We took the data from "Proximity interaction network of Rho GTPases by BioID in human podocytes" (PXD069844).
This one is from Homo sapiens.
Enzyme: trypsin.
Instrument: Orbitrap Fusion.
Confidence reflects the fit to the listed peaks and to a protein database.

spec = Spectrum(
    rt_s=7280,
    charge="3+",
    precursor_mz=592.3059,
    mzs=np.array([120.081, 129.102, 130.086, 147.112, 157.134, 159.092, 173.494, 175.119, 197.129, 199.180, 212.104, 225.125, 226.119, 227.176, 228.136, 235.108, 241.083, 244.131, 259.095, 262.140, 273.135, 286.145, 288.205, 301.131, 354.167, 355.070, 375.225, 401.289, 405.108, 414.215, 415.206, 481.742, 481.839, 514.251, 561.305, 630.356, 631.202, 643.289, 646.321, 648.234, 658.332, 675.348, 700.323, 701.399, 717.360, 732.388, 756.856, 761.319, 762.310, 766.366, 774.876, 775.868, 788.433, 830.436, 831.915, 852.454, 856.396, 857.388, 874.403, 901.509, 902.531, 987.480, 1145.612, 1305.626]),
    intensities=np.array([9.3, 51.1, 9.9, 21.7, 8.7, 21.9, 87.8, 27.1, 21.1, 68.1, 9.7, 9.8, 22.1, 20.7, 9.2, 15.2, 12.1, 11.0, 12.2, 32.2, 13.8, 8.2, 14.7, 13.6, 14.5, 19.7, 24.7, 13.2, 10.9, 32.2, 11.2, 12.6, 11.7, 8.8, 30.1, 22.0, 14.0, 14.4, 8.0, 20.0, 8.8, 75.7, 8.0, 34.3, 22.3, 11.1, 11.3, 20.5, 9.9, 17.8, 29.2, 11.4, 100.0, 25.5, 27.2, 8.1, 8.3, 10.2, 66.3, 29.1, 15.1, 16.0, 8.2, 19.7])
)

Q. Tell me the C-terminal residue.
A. Lysine (K).

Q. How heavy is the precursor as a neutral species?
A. First m/z − 1.00728, then × 3: 1773.896 Da.

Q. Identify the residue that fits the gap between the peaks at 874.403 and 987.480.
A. Measured gap 113.077 versus residue mass 113.084: a match to leucine or isoleucine (L/I).

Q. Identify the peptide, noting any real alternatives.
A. ILDKC[Carboxymethyl]NEIINWLDK - secure, 99%

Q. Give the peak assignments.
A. 129.102 [y1-H2O] | 130.086 [y1-NH3] | 147.112 [y1] | 159.092 [W immonium] | 199.180 [a2] | 227.176 [b2] | 228.136 [internal IN] | 244.131 [y2-H2O] | 262.140 [y2] | 273.135 [internal NW-CO] | 301.131 [internal NW] | 375.225 [y3] | 405.108 [internal C[Carboxymethyl]NE] | 414.215 [internal INW] | 561.305 [y4] | 658.332 [y5-NH3] | 675.348 [y5] | 717.360 [y11²⁺] | 766.366 [y12-NH3²⁺] | 774.876 [y12²⁺] | 788.433 [y6] | 856.396 [b7-H2O] | 874.403 [b7] | 901.509 [y7] | 987.480 [b8] | 1305.626 [y10]

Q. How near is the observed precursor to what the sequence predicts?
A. The deviation from the calculated m/z of 592.3063 is -0.7 ppm.

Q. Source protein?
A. Heat shock cognate 71 kDa protein (HSPA8, P11142), residues 570 to 583.

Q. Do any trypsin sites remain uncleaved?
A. 1 (after K4).